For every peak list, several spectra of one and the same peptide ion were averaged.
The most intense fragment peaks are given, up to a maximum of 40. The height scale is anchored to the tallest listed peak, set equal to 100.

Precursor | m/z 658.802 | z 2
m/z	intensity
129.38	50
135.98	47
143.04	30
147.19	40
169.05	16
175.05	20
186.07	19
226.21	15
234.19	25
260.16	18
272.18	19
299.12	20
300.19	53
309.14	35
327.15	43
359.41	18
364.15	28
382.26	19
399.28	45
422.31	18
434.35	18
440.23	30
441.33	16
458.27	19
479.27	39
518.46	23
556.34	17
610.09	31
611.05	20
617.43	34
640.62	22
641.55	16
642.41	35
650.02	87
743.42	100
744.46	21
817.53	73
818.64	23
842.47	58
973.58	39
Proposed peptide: QGGTMVTYGGMSK
Confidence: 0.99
Molecular formula: C54H89N15O19S2
Share of listed intensity explained: 49%
Stretches of unproven order: Q1-G2, G3-T4, G10-M11
Peak assignments: 135.98: imm(Y), 147.19: y1, 169.05: b2-NH3, 186.07: b2, 226.21: b3-NH3, 234.19: y2, 327.15: b4-NH3, 422.31: y4, 458.27: b5-NH3, 479.27: y5, 556.34: b6-H2O, 642.41: y6, 650.02: parent-H2O^2, 743.42: y7, 744.46: y7+i, 842.47: y8, 973.58: y9

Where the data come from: Sample: Zea mays. The data were collected using HCD fragmentation. The fragment scans are low resolution (about ±0.5 m/z).